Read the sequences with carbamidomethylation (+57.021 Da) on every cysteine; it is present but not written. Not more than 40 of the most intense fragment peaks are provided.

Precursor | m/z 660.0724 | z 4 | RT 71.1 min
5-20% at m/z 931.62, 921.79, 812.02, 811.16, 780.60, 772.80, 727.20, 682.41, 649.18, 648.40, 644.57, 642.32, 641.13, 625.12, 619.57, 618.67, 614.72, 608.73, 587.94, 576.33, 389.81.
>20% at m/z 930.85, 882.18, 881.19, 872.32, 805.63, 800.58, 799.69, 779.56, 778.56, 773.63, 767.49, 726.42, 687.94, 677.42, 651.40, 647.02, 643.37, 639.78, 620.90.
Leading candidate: TSNPFLVAIHDSEADYVTTDNLSK [90%]
Elemental formula: C115H177N29O42
Mass error: -0.0 ppm
Bonds covered: 5 of 23
Protein's organism: Mus musculus
Observed mass: 2636.260 Da
Order taken from the database: T1-D15, D20-K24
Marked peaks:
389.81  y7^2
576.33  y5
642.32  b6-H2O or b12^2
643.37  b6-NH3
677.42  y6
778.56  y7
799.69  b15^2
881.19  b16^2

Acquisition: Sample source (organism): Mus musculus. Sample conditions: run type: fraction series; material: brain; extract: whole proteome, in-gel tryptic digest; fraction: 3. Digestion was done with trypsin. For these measurements the instrument was LTQ Orbitrap and fragmentation was done by CID. Expect fragment mass errors of up to 0.5 m/z.